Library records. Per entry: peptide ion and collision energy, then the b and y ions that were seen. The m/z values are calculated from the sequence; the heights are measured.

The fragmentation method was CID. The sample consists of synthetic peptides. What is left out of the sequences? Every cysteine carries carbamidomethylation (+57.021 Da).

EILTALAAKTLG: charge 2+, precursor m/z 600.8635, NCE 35
189.123; 0.09 [y2]
243.134; 0.06 [b2]
280.674; 0.03 [y6 2+]
290.171; 0.12 [y3]
337.216; 0.03 [y7 2+]
356.218; 0.23 [b3]
418.266; 0.33 [y4]
456.282; 0.08 [b9 2+]
457.266; 0.07 [b4]
479.800; 0.03 [y10 2+]
489.303; 0.63 [y5]
506.806; 0.38 [b10 2+]
528.303; 0.29 [b5]
536.342; 0.07 [y11 2+]
560.340; 0.44 [y6]
563.348; 0.49 [b11 2+]
641.387; 0.24 [b6]
673.424; 0.41 [y7]
712.424; 0.28 [b7]
744.461; 0.15 [y8]
783.461; 0.37 [b8]
845.509; 0.63 [y9]
911.556; 0.29 [b9]
958.593; 0.10 [y10]
1012.604; 1.00 [b10]

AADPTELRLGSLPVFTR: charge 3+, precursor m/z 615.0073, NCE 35
258.108; 0.10 [b3]
310.182; 0.10 [y5 2+]
355.161; 0.02 [b4]
366.724; 0.01 [y6 2+]
423.235; 0.03 [y3]
427.722; 0.03 [b8 2+]
484.264; 0.05 [b9 2+]
495.293; 0.01 [y9 2+]
512.775; 0.03 [b10 2+]
522.303; 0.03 [y4]
556.291; 0.07 [b11 2+]
573.343; 0.06 [y10 2+]
585.251; 0.08 [b6]
619.356; 0.05 [y5]
629.885; 0.14 [y11 2+]
661.359; 0.03 [b13 2+]
694.406; 0.06 [y12 2+]
698.336; 0.04 [b7]
710.893; 0.03 [b14 2+]
732.440; 0.03 [y6]
744.930; 0.05 [y13 2+]
784.428; 0.08 [b15 2+]
793.457; 1.00 [y14 2+]
819.472; 0.03 [y7]
850.970; 0.76 [y15 2+]
854.437; 0.03 [b8]
876.494; 0.02 [y8]
886.489; 0.03 [y16 2+]
1224.658; 0.02 [b12]

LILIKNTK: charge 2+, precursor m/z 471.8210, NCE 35
147.113; 0.01 [y1]
227.175; 0.33 [b2]
245.653; 0.01 [y4 2+]
248.160; 0.01 [y2]
340.259; 0.15 [b3]
358.737; 0.72 [y6 2+]
362.203; 0.08 [y3]
415.279; 0.22 [y7 2+]
453.344; 0.07 [b4]
490.298; 0.21 [y4]
603.382; 0.33 [y5]
695.481; 0.01 [b6]
716.466; 1.00 [y6]
796.529; 0.03 [b7]
829.551; 0.02 [y7]

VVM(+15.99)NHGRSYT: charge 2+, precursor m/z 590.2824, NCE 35
199.144; 0.02 [b2]
283.129; 0.02 [y2]
346.180; 0.05 [b3]
360.675; 0.02 [y6 2+]
405.706; 0.02 [b7 2+]
417.696; 0.04 [y7 2+]
449.222; 0.19 [b8 2+]
460.222; 0.06 [b4]
491.214; 0.43 [y8 2+]
526.262; 0.09 [y4]
530.753; 1.00 [b9 2+]
540.748; 0.24 [y9 2+]
583.283; 0.18 [y5]
597.281; 0.02 [b5]
654.303; 0.02 [b6]
720.342; 0.09 [y6]
810.404; 0.05 [b7]
834.385; 0.16 [y7]
897.436; 0.03 [b8]
981.421; 0.08 [y8]

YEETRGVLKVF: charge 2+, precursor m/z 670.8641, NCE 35
265.155; 0.06 [y2]
293.113; 0.03 [b2]
393.250; 0.03 [y3]
460.290; 0.03 [y8 2+]
474.743; 0.02 [b8 2+]
506.334; 0.03 [y4]
524.811; 0.03 [y9 2+]
538.790; 0.07 [b9 2+]
588.325; 1.00 [b10 2+]
662.424; 0.04 [y6]
679.305; 0.01 [b5]
835.394; 0.10 [b7]
919.572; 0.02 [y8]
948.479; 0.25 [b8]
1048.615; 0.02 [y9]
1076.573; 0.12 [b9]

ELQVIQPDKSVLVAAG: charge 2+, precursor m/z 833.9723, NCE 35
470.261; 0.02 [b4]
583.345; 0.07 [b5]
619.343; 0.02 [b11 2+]
675.885; 0.19 [b12 2+]
711.404; 0.22 [b6]
712.909; 0.04 [y14 2+]
725.419; 0.50 [b13 2+]
744.461; 0.01 [y8]
760.938; 0.42 [b14 2+]
769.451; 0.01 [y15 2+]
796.456; 1.00 [b15 2+]
956.541; 0.04 [y10]
1084.600; 0.02 [y11]
1237.679; 0.03 [b11]
1350.763; 0.04 [b12]
1449.831; 0.02 [b13]